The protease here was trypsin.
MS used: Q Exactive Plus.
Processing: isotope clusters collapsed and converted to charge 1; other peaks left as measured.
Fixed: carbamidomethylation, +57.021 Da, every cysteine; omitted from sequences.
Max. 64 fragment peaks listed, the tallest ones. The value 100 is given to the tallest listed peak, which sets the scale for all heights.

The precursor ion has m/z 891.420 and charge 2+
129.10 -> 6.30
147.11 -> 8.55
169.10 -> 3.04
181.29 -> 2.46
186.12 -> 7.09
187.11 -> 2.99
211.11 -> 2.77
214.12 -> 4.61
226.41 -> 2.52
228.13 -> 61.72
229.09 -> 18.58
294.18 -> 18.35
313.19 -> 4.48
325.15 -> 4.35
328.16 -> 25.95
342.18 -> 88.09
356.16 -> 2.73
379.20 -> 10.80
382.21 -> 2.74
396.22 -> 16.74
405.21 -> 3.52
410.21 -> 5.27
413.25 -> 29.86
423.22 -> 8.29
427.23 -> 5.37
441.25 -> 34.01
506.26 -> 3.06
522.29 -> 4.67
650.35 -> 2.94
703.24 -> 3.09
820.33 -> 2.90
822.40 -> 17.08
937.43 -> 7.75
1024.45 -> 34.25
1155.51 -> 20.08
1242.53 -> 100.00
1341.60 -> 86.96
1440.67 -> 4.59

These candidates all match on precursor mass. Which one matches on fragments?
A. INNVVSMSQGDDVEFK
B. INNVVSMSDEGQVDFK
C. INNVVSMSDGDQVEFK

Candidate C: INNVVSMSDGDQVEFK. Matched b and y ions per candidate: 13 for A, 12 for B and 15 for C.

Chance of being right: 0.99
Ion assignments: 1242.53 y11, 342.18 b3, 1341.60 y12, 228.13 b2, 1024.45 y9, 441.25 b4, 413.25 a4, 328.16 int(NNV), 1155.51 y10, 229.09 int(NN), 294.18 y2, 822.40 y7, 147.11 y1, 423.22 y3, 937.43 y8, 186.12 int(NV-CO), 129.10 y1-H2O, 427.23 int(NNVV), 522.29 y4, 214.12 int(NV), 1440.67 y13, 313.19 int(NVV), 325.15 b3-NH3, 405.21 y3-H2O, 169.10 int(VS-H2O), 187.11 int(VS), 650.35 y5, 211.11 b2-NH3